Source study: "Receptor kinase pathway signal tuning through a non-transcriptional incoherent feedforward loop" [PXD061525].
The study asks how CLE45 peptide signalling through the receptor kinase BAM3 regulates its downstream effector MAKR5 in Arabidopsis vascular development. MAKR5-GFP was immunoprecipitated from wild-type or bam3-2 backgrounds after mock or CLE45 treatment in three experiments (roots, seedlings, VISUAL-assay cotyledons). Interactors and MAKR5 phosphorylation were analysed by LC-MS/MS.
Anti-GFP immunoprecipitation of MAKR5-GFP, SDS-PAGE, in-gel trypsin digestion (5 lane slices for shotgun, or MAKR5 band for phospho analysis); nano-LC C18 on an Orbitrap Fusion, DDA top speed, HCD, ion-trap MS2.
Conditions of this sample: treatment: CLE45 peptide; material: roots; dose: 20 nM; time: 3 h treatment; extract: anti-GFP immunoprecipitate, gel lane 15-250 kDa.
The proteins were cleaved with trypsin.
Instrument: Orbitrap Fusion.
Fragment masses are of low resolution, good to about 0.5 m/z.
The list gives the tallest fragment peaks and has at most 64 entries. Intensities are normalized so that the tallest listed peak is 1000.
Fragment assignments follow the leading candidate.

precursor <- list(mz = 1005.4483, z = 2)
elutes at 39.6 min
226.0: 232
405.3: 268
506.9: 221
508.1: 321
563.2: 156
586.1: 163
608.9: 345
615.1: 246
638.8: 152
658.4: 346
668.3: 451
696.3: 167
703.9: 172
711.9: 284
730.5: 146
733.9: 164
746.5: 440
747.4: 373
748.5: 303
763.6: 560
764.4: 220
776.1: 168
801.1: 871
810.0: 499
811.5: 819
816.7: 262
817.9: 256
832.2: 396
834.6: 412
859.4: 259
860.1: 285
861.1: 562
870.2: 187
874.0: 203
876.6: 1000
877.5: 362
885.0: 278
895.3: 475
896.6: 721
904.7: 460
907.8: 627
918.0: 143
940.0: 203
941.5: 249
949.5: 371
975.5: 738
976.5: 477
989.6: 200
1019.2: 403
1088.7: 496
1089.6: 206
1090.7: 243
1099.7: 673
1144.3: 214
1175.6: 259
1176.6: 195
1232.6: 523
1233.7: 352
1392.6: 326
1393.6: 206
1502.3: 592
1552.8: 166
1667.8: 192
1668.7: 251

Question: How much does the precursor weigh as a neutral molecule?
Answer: The value is 2008.882 Da, the product of (m/z − 1.00728) and 2.

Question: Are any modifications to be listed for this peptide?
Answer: Yes, the peptide carries carbamidomethylation on C6 and carbamidomethylation on C7.

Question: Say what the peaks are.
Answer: [(405.3, "y3"), (876.6, "y7"), (975.5, "y8"), (1088.7, "y9"), (1175.6, "y10"), (1232.6, "y11"), (1392.6, "y12"), (1552.8, "y13"), (1667.8, "y14"), (834.6, "y14²⁺"), (859.4, "y7-NH3"), (877.5, "y7 M+1"), (976.5, "y8 M+1"), (1089.6, "y9 M+1"), (1176.6, "y10 M+1"), (1233.7, "y11 M+1"), (1393.6, "y12 M+1")]

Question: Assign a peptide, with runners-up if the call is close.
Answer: GVSVDC(+57.02)C(+57.02)GSLVENEVTER
Est. probability: 99%